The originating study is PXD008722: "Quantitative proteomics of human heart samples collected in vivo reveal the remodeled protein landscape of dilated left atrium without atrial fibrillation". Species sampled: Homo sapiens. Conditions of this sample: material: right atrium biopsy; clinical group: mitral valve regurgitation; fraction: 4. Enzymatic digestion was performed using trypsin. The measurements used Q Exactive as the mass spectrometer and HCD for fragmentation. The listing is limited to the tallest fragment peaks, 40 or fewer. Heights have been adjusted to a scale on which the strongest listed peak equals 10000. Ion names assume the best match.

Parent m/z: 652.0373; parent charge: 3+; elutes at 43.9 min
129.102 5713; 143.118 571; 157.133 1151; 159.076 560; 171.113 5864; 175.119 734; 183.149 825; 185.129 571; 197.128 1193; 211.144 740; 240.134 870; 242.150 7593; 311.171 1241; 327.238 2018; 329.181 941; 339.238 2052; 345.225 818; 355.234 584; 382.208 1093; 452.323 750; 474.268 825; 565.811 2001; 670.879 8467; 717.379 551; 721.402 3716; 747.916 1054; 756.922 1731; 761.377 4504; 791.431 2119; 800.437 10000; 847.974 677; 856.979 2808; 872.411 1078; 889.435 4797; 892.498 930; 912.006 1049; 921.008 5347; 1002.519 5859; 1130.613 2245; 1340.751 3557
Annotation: 143.118 a2+; 157.133 internal AL-CO; 159.076 internal SA; 171.113 b2+; 175.119 y1+; 183.149 internal PL-CO; 185.129 internal AL; 211.144 internal PL; 242.150 b3+; 327.238 a4+; 329.181 internal GALS; 339.238 internal PLK; 345.225 y3+; 355.234 b4+; 452.323 internal PLKI; 474.268 y4+; 565.811 y10++; 670.879 y12++; 721.402 y13++; 747.916 y14-H2O++; 756.922 y14++; 761.377 y7+; 791.431 y15-H2O++; 800.437 y15++; 847.974 y16-H2O++; 856.979 y16++; 872.411 y8-NH3+; 889.435 y8+; 892.498 y17++; 912.006 y18-H2O++; 921.008 y18++; 1002.519 y9+; 1130.613 y10+; 1340.751 y12+
Peptide matches:
* IGALSATPLKIQGTEEGIR (prob. 0.99)
Share of listed intensity explained: 89%; Backbone bonds with an ion: 14 of 18; Protein: Myomesin-3 (MYOM3, Q5VTT5); Location: 1219-1237; Neutral mass: 1953.090 Da; Order taken from the database: P8-L9, G13-E15, G17-I18